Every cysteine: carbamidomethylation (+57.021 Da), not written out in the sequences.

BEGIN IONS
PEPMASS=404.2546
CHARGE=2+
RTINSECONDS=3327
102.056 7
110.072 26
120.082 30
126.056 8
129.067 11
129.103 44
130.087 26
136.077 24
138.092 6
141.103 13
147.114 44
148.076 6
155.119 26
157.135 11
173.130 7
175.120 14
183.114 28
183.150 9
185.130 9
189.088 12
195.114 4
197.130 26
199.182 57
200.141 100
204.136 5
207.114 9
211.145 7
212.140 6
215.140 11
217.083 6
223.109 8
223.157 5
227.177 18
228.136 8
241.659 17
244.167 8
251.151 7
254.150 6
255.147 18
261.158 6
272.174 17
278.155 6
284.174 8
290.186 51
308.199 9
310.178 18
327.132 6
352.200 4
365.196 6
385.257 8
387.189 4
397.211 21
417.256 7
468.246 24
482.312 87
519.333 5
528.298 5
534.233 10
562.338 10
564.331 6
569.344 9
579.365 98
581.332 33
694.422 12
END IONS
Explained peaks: 147.114 y1 +K; 310.178 y2 +Y; 397.211 y3 +S; 468.246 y4 +A; 581.332 y5 +I; 694.422 y6 +L; 227.177 b2 +LL; 129.103 y1-H2O; 130.087 y1-NH3; 199.182 a2; 136.077 immonium Y
Best hit: LLIASYK [very strong, 99%]
Elemental formula: C39H66N8O10
Calculated monoisotopic mass: 806.4902 Da
Explained intensity: 28%
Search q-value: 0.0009
Neutral mass: 806.495 Da
Order not fixed by the main ion series: none

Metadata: The sample was obtained from Candida albicans. Experimental condition: material: isolated mitochondria; extract: FASP trypsin digest. The protease here was trypsin. Setup: LTQ Orbitrap Elite, HCD.